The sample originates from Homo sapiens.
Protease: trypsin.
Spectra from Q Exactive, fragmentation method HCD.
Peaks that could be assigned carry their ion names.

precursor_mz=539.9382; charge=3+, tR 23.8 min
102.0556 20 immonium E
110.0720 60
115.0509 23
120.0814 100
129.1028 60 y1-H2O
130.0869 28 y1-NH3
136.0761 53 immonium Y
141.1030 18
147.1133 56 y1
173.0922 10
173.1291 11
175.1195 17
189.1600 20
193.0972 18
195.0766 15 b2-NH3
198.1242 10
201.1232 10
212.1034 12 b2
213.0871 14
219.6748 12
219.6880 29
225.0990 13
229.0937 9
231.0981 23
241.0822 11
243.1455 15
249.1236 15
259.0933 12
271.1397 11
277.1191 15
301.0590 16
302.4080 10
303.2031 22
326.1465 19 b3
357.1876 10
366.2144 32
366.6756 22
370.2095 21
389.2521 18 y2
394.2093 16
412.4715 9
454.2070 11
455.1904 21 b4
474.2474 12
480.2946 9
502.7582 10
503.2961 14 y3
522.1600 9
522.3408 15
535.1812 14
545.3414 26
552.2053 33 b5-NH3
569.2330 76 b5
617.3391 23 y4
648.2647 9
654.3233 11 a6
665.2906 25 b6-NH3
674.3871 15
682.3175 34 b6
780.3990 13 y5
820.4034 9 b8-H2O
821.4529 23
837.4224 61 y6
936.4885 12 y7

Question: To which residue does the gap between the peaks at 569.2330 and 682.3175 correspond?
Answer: For a gap of 113.0845, the match is leucine or isoleucine (L/I), with residue mass 113.0841.

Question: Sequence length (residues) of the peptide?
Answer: A total of 13 residues.

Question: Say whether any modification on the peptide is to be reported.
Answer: Yes. To report: a diglycine remnant of ubiquitin on K12.

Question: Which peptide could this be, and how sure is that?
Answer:
1) PNNENIVGYNNK[GG]K (confidence 99%)